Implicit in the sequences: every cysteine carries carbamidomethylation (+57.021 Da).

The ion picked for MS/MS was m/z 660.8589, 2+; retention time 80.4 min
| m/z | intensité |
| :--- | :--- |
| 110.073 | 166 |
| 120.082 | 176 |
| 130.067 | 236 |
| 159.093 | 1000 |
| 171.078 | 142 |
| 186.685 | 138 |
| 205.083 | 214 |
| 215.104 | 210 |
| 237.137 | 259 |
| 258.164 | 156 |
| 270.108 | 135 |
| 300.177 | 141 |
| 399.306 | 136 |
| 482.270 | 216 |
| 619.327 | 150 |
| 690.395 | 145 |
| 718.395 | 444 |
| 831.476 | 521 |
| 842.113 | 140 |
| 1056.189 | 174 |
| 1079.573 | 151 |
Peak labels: {"y2": 205.083, "b2": 237.137, "b6": 619.327, "b7": 718.395, "b8": 831.476, "a7": 690.395, "int VD": 215.104, "imm. H": 110.073, "imm. W": 159.093}
Possible peptides: {"VHPDLGVIWVDA": "probable, 90%"}
Mods: none; Formula: C62H93N15O17; Calculated monoisotopic mass: 1319.6874 Da; Precursor error: +12.0 ppm; Matched intensity: 62%; Cleavages seen: 5 of 11; From protein: Arginase-1 (ARG1, P05089); Protein positions: 114-125; Species: Homo sapiens; Cleavage: one end was not made by the enzyme; Stretches of unproven order: V1-H2, P3-G6, W9-V10, D11-A12

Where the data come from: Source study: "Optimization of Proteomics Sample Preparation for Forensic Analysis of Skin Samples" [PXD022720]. Derived from Homo sapiens. Recorded for this sample: material: epidermal skin (pooled from donors); extract: ProteaseMAX surfactant; time: 16 h trypsin digestion; digestion temperature: 37 °C. Proteins were cut into peptides with trypsin. Measured on Q Exactive.